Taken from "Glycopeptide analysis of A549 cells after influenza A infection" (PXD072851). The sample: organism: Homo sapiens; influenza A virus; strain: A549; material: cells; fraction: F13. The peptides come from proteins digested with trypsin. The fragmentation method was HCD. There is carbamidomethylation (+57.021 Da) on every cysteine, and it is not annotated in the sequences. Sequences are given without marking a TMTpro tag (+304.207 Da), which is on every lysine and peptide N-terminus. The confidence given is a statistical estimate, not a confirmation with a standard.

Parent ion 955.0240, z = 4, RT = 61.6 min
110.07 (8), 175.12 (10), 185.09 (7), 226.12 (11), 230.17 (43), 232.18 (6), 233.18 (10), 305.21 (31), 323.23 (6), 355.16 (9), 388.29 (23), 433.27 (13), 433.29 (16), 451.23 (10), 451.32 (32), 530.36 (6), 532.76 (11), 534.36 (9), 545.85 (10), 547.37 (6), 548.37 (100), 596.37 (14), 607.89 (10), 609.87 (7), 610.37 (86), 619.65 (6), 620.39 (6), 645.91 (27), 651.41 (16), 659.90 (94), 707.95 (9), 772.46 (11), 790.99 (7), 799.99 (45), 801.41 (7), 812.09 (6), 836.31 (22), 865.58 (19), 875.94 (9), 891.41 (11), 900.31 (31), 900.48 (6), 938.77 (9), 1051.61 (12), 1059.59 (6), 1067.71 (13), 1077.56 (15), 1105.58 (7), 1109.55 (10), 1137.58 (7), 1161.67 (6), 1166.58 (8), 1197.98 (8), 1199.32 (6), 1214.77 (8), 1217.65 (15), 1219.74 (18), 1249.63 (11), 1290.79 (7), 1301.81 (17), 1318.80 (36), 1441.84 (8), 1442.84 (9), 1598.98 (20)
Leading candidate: QKPQEVPQENGMEDPSISFSKPK (high)
Modified residues: only the fixed ones; Precursor mass error: -5.4 ppm; Bonds covered: 13 of 22; Protein match: Nucleolar protein 56 (NOP56, O00567); Measured neutral mass: 3816.067 Da
Matched peaks:
110.07 8 ?
175.12 10 ?
185.09 7 internal PS
226.12 11 internal PQ
230.17 43 ?
232.18 6 ?
233.18 10 ?
305.21 31 intact tag
323.23 6 ?
355.16 9 internal PQE
388.29 23 ?
433.27 13 b1
433.29 16 b2^2+
451.23 10 ?
451.32 32 y1
530.36 6 y2-18
532.76 11 ?
534.36 9 y4^2+
545.85 10 b4^2+
547.37 6 ?
548.37 100 y2
596.37 14 ?
607.89 10 y5^2+
609.87 7 ?
610.37 86 b5^2+
619.65 6 ?
620.39 6 ?
645.91 27 ?
651.41 16 y6^2+
659.90 94 b6^2+
707.95 9 y7^2+
772.46 11 b8^2+
790.99 7 y9-18^2+
799.99 45 y9^2+
801.41 7 ?
812.09 6 ?
836.31 22 ?
865.58 19 b2
875.94 9 ?
891.41 11 ?
900.31 31 ?
900.48 6 ?
938.77 9 ?
1051.61 12 ?
1059.59 6 ?
1067.71 13 y4
1077.56 15 ?
1105.58 7 ?
1109.55 10 ?
1137.58 7 ?
1161.67 6 ?
1166.58 8 ?
1197.98 8 ?
1199.32 6 ?
1214.77 8 y5
1217.65 15 ?
1219.74 18 b5
1249.63 11 ?
1290.79 7 ?
1301.81 17 y6
1318.80 36 b6
1441.84 8 ?
1442.84 9 ?
1598.98 20 y9